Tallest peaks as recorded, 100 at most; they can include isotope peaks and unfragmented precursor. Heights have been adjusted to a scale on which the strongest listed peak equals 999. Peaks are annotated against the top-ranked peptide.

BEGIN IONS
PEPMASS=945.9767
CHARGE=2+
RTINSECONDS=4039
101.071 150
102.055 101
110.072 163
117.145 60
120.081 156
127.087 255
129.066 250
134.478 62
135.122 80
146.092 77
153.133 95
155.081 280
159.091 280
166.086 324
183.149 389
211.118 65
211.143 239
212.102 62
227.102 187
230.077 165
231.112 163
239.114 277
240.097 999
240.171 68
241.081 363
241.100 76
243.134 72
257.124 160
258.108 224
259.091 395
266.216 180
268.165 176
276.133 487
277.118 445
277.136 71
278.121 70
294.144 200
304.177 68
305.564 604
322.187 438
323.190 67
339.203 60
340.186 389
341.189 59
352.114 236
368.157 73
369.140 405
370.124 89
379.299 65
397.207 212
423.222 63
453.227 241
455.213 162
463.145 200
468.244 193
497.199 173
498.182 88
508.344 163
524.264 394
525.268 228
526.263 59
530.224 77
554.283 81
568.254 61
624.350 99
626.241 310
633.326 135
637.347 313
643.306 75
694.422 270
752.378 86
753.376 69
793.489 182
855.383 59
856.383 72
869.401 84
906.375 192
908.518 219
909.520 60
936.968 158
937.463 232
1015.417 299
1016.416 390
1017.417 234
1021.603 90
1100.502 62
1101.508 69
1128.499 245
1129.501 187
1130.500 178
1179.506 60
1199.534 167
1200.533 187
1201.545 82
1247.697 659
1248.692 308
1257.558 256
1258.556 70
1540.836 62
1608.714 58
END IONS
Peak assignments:
y1 +K[+6.0201]: 153.133
y2 +L: 266.216
y3 +L: 379.299
y4 +E: 508.344
y5 +W: 694.422
y6 +V: 793.489
y7 +D: 908.518
y8 +I: 1021.603
y10 +PE: 1247.697
y10++: 624.350
b2 +QQ: 257.124
y1-H2O: 135.122
b2-H2O: 239.114
b2-NH3: 240.097
b3-H2O: 368.157
b3-NH3: 369.140
b4-H2O: 497.199
b4-NH3: 498.182
b5-H2O: 626.241
b10-H2O: 1179.506
b13-NH3: 1608.714
a1: 101.071
precursor-H2O++: 936.968
precursor-NH3++: 937.463
int PEI: 340.186
int PEID: 455.213
int DVWE: 530.224
int PEIDV: 554.283
immonium E: 102.055
immonium W: 159.091
b2-NH3 isotope: 241.100
int PEI isotope: 341.189
y7 isotope: 909.520
y10 isotope: 1248.692
Peptide matches:
#1 QQEEEPEIDVWELLK[+6.0201] [0.99]
Mods: a heavy SILAC label on K15; Calculated mass: 1889.9354 Da; Precursor mass error: +1.8 ppm; Share of listed intensity explained: 36%; Protein match: Myosin-binding protein C, slow-type (Mybpc1, A0A571BEN1)

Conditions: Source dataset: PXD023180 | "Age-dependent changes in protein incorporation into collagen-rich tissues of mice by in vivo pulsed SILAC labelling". Sample source (organism): Mus musculus. Sample conditions: treatment: pulsed SILAC heavy lysine diet. Proteins were subjected to digestion with trypsin. Precursor fragmentation: HCD.